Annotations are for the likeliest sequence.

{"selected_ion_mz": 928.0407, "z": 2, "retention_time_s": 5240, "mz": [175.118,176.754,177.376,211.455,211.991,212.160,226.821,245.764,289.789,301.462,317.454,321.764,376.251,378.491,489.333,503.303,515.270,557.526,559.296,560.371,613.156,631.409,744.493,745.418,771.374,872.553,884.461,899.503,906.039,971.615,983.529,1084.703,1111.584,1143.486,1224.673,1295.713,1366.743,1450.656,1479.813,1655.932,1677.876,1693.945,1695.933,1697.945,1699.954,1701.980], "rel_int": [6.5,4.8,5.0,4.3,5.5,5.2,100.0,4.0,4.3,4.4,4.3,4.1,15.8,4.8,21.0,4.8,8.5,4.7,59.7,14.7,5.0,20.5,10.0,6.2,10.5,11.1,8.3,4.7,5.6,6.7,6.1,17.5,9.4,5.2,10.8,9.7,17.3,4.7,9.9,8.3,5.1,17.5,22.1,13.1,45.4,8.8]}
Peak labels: y1 at 175.118, y4 at 559.296, y6 at 771.374, y7 at 884.461, y8 at 983.529, y9 at 1111.584, y10 at 1224.673, y11 at 1295.713, y12 at 1366.743, y13 at 1479.813, b1 at 376.251, b2 at 489.333, b3 at 560.371, b4 at 631.409, b5 at 744.493, b6 at 872.553, b7 at 971.615, b8 at 1084.703
Top candidate: [TMTpro]-AIAALQVLPDTPWR - 0.99
PTMs: a TMTpro tag on the N-terminus
Theoretical neutral mass: 1854.0688 Da
Matched intensity: 45%
Neutral mass: 1854.067 Da

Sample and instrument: Digestion of the proteins employed trypsin. Note that the instrument was Orbitrap Fusion Lumos.